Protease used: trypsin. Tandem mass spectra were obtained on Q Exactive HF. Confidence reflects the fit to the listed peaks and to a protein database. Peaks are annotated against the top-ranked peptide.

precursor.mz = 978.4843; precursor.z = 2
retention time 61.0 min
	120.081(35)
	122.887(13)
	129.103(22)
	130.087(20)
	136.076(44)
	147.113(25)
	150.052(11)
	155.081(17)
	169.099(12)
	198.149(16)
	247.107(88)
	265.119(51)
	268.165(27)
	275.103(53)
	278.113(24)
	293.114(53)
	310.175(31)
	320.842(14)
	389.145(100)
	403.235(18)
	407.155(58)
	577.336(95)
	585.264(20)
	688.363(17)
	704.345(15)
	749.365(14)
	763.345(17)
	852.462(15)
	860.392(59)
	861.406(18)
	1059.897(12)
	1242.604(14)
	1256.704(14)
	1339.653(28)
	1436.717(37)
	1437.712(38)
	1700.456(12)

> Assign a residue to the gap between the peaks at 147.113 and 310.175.
The observed gap, 163.062, agrees with the residue mass of tyrosine (Y), 163.063.

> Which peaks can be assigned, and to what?
| m/z | ion |
|---|---|
| 147.11 | y1+ |
| 310.18 | y2+ |
| 577.34 | y5+ |
| 852.46 | y7+ |
| 1242.60 | y11+ |
| 1339.65 | y12+ |
| 1436.72 | y13+ |
| 293.11 | b2+ |
| 407.16 | b3+ |
| 861.41 | b7+ |
| 129.10 | y1-H2O+ |
| 130.09 | y1-NH3+ |
| 688.36 | y6-NH3+ |
| 275.10 | b2-H2O+ |
| 389.15 | b3-H2O+ |
| 265.12 | a2+ |
| 155.08 | PG internal |
| 268.17 | PGL internal |
| 278.11 | YN internal |
| 585.26 | PPFGGE internal |
| 120.08 | immonium F |
| 136.08 | immonium Y |
| 1437.71 | y13+ M+1 |

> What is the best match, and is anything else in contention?
#1 EYNLPPFGGEFQPGLYK [almost certain, 99%]